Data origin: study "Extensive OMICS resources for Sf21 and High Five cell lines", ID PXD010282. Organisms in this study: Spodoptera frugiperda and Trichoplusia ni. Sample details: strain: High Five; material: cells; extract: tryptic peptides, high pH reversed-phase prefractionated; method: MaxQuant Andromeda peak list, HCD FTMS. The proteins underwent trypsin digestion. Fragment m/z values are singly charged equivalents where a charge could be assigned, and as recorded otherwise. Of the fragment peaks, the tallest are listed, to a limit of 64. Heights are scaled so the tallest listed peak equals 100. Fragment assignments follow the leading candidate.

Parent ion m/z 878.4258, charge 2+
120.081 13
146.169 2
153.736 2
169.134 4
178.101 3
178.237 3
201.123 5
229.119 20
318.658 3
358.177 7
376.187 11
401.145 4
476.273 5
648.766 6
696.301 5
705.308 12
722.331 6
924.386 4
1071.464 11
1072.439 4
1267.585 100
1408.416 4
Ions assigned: y4 476.273 | y6 722.331 | y8 924.386 | y9 1071.464 | y11 1267.585 | b2 229.119 | b3 376.187 | y6-NH3 705.308 | b3-H2O 358.177 | a2 201.123 | immonium F 120.081
Assignment: EVFIPVFSDMDVAMR
Conf.: 0.99
Runners-up: n/a
Mods: none | Formula: C79H122N18O23S2 | Calculated mass: 1754.8372 Da | Precursor error: -0.1 ppm | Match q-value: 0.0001 | Protein match: ATP-citrate synthase (LOC113505697, A0A7E5WTZ2) | Organism: Trichoplusia ni | Observed mass: 1754.837 Da | Order not fixed by the main ion series: E1-V2, P5-V6, S8-D9, M10-D11, V12-R15